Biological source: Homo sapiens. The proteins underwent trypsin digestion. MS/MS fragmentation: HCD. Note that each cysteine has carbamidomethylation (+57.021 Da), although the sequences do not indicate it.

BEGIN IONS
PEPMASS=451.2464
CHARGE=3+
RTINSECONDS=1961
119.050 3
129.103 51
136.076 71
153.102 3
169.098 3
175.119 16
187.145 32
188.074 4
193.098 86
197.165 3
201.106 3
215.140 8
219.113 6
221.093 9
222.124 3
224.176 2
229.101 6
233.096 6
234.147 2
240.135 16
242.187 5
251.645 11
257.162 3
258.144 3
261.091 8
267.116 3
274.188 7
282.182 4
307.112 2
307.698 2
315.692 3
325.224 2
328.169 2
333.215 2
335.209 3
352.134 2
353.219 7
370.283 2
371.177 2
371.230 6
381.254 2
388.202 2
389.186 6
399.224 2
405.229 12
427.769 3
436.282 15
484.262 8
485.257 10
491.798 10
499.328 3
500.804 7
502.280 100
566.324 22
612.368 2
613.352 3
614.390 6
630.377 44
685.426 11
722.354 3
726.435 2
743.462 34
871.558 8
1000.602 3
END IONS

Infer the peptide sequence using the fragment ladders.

Precursor (3+) at m/z 451.2464: neutral mass 1350.717 Da.

y series | from C-terminus | start H2O + H+ (19.018):
y1 175.119: +156.101 = R
y2 274.188: +99.069 = V
y3 405.229: +131.041 = M
y4 502.280: +97.051 = P
y5 630.377: +128.097 = K
y6 743.462: +113.085 = L/I
y7 871.558: +128.096 = K
y8 1000.602: +129.044 = E
Taking the last y ion from MH+ leaves 351.12 = an open gap

b ladder as read from the N-terminus, with a proton (1.007) as the base:
b2 221.093: +220.086 = a gap, perhaps G + Y
b3 352.134: +131.041 = M
b(n) 722.354: +370.220 = an open gap

Partial sequence: (220.086 Da)MEKLKPMVR. Read L as L or I.

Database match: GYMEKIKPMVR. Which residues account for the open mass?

The gap of 220.086 is GY, calculated 220.085.
Its calculated mass is 1350.715 Da, and the precursor gives 1350.717.

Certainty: high
Marked peaks:
| m/z | ion |
|---|---|
| 136.076 | Imm-Y |
| 175.119 | y(1) |
| 193.098 | a(2) |
| 201.106 | int PM-CO |
| 221.093 | b(2) |
| 229.101 | int PM |
| 233.096 | int ME-CO |
| 240.135 | int EK-H2O |
| 242.187 | int KI |
| 251.645 | y(4)++ |
| 257.162 | y(2)-NH3 |
| 258.144 | int EK |
| 261.091 | int ME |
| 274.188 | y(2) |
| 315.692 | y(5)++ |
| 328.169 | int PMV |
| 352.134 | b(3) |
| 353.219 | int EKI-H2O |
| 370.283 | int KIK |
| 371.177 | int MEK-H2O |
| 371.230 | int EKI |
| 388.202 | y(3)-NH3 |
| 389.186 | int MEK |
| 405.229 | y(3) |
| 427.769 | y(7)-NH3++ |
| 436.282 | y(7)++ |
| 485.257 | y(4)-NH3 |
| 491.798 | y(8)-H2O++ |
| 499.328 | int EKIK |
| 500.804 | y(8)++ |
| 502.280 | y(4) |
| 566.324 | y(9)++ |
| 613.352 | y(5)-NH3 |
| 630.377 | y(5) |
| 722.354 | b(6) |
| 726.435 | y(6)-NH3 |
| 743.462 | y(6) |
| 871.558 | y(7) |
| 1000.602 | y(8) |